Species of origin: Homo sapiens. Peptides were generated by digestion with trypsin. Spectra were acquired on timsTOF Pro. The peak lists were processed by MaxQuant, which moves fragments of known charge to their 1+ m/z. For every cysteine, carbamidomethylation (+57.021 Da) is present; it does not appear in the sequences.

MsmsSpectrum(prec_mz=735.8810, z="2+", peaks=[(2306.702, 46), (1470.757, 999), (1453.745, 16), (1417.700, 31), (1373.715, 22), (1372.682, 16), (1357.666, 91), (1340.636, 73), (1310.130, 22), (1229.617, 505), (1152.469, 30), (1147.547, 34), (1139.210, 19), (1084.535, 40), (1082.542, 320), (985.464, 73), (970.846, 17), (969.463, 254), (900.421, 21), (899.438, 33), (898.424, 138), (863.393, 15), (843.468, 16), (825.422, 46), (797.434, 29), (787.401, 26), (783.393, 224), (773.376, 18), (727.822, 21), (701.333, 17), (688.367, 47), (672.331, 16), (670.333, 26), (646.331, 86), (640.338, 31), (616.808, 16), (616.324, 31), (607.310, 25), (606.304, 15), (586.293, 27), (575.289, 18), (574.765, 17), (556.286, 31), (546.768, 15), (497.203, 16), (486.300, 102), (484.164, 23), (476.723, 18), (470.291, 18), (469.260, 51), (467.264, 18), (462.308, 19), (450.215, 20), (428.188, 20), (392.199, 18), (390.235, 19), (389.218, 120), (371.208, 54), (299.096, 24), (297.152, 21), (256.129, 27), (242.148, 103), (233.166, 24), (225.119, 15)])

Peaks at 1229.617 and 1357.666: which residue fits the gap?
Taking the difference yields 128.049, in agreement with glutamine (Q), residue mass 128.059.

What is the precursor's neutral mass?
1469.747 Da; that is (m/z − 1.00728) times 2.

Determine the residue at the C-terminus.
Arginine (R)

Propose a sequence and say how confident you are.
{"LQFIADHCPTLR": "secure"}

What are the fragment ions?
486.300 (y4), 646.331 (y5), 783.393 (y6), 392.199 (y6++), 898.424 (y7), 969.463 (y8), 1082.542 (y9), 1229.617 (y10), 1357.666 (y11), 242.148 (b2), 389.218 (b3), 688.367 (b6), 825.422 (b7), 985.464 (b8), 476.723 (y8-NH3++), 606.304 (y10-H2O++), 1340.636 (y11-NH3), 670.333 (y11-H2O++), 371.208 (b3-H2O), 797.434 (a7), 1470.757 (precursor), 484.164 (ADHC internal)

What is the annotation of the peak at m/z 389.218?
Identity of m/z 389.218: b3 - the first 3 residues (LQF), charge 1+.

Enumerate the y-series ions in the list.
y4, y5, y6, y7, y8, y9, y10 and y11.